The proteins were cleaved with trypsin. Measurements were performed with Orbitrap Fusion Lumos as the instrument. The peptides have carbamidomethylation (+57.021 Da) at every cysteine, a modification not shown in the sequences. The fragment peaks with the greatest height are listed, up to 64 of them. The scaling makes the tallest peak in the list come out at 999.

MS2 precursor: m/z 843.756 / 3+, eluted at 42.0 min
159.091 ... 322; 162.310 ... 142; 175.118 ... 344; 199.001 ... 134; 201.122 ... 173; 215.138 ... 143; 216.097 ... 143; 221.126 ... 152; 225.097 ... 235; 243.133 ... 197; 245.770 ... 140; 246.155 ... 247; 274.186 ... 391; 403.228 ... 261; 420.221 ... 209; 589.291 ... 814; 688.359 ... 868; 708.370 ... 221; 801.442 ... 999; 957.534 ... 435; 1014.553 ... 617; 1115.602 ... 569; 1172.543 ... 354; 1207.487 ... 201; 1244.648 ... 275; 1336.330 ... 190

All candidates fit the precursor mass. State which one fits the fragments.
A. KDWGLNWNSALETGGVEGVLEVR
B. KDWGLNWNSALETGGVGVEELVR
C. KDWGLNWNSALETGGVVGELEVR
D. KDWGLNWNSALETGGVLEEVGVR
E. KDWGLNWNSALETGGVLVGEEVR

Choice E, KDWGLNWNSALETGGVLVGEEVR. Ion matches (b and y): 9 for A, 8 for B, 9 for C, 9 for D and 11 for E.

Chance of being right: 0.99
What each peak is:
y1	175.12
y2	274.19
y3	403.23
y5	589.29
y6	688.36
y7	801.44
y9	957.53
y10	1014.55
y11	1115.60
y12	1244.65
b10	1172.54
int. LE-CO	215.14
int. TGG	216.10
int. LE	243.13
immonium W	159.09